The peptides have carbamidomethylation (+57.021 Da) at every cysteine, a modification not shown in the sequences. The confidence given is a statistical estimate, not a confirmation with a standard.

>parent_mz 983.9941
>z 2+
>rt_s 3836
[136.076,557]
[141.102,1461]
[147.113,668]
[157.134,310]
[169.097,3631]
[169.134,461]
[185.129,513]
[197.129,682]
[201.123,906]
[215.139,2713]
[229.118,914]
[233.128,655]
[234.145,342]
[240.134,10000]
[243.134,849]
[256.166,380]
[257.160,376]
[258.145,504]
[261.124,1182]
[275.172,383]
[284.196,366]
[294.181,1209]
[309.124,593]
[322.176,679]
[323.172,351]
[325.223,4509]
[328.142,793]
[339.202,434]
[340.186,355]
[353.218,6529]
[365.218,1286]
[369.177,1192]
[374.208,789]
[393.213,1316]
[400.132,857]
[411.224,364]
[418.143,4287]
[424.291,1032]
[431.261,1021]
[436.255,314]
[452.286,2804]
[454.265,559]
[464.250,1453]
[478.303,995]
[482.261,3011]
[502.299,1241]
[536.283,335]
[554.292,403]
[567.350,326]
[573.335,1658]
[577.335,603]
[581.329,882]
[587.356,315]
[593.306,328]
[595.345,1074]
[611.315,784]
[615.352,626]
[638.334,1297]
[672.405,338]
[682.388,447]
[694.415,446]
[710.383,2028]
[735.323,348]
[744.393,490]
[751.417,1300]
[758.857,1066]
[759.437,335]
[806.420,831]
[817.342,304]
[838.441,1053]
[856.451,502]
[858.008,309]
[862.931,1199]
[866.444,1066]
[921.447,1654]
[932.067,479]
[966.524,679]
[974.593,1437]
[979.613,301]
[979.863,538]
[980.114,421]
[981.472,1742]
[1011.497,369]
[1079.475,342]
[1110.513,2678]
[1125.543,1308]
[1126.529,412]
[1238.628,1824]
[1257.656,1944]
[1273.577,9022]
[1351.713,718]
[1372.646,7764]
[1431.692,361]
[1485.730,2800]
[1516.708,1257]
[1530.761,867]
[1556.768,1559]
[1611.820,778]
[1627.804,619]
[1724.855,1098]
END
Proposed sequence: EIPAAIVYEDDLCLAFK
Certainty: very high, 99%
Calculated mass: 1965.9758 Da
Explained intensity: 55%
Bonds covered: 15 of 16
Residues whose order the peaks leave open: E1-I2
Peak annotations: {"Imm-Y": 136.076, "y1": 147.113, "a2": 215.139, "internal-PAA": 240.134, "b2": 243.134, "internal-AAI": 256.166, "internal-AIV": 284.196, "y2": 294.181, "b3-H2O": 322.176, "b3": 340.186, "internal-IPAA": 353.218, "y3": 365.218, "b4-H2O": 393.213, "b4": 411.224, "internal-PAAIV": 452.286, "a5": 454.265, "b5-H2O": 464.250, "y4": 478.303, "b5": 482.261, "a6": 567.350, "b6-H2O": 577.335, "b6": 595.345, "internal-PAAIVY": 615.352, "y5": 638.334, "b7": 694.415, "y6": 751.417, "y15 2+": 862.931, "y7": 866.444, "y8": 981.472, "y9": 1110.513, "y10": 1273.577, "y11": 1372.646, "y12": 1485.730, "y13": 1556.768, "y14": 1627.804, "y15": 1724.855}
Probable co-eluting peptide: DLEPYIINSEFTALESK (2+, m/z 984.99): b2 229.118, y2 234.145, y9 1011.497, y10 1125.543, y11 1238.628, y12 1351.713, y14 1611.820

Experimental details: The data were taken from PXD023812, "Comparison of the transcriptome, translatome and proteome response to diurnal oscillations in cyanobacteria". Organism of origin: Synechocystis sp. PCC 6803 substr. GT-I. Sample details: strain: PCC 6803 substrain GT-I; material: cells; medium: BG-11; setting: turbidostat photobioreactor, artificial day-night light regime, 7% CO2. The digestion used trypsin. How were the spectra acquired? On Q Exactive HF, using HCD.